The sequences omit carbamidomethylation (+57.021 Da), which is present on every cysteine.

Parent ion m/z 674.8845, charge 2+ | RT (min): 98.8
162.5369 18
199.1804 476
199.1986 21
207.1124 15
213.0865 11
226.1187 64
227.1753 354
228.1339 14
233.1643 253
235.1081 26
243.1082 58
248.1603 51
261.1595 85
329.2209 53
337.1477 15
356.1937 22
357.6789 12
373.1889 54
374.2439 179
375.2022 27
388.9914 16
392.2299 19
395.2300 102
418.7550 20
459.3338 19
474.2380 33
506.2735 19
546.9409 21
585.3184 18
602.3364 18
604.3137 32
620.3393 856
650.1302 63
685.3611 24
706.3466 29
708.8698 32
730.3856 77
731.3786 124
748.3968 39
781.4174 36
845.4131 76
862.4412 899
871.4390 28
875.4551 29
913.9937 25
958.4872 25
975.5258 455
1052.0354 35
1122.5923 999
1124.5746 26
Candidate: LIFINQPQFTK, 0.99
Formula: C65H101N15O16; Monoisotopic mass: 1347.7551 Da; Error: -0.5 ppm; Explained intensity: 88%; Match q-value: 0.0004; Measured neutral mass: 1347.754 Da; Order not shown by the fragments: P7-Q8, T10-K11
Fragment ions: y(2) +TK (248.1603) | y(3) +F (395.2300) | y(5) +PQ (620.3393) | y(6) +Q (748.3968) | y(7) +N (862.4412) | y(8) +I (975.5258) | y(9) +F (1122.5923) | b(2) +LI (227.1753) | b(3) +F (374.2439) | y(6)-H2O (730.3856) | y(6)-NH3 (731.3786) | y(7)-NH3 (845.4131) | a(2) (199.1804) | QP internal (226.1187) | IN internal (228.1339) | IF-CO internal (233.1643) | NQ internal (243.1082) | IF internal (261.1595) | INQ internal (356.1937) | PQF internal (373.1889) | FIN internal (375.2022) | PQFT internal (474.2380)

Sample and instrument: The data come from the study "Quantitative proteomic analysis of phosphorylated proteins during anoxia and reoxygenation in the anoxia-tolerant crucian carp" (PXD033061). The sample derives from Carassius carassius. Sample details: material: brain; extract: phosphopeptides (TiO2 enrichment). Digestion protease: trypsin. Acquisition instrument: Q Exactive.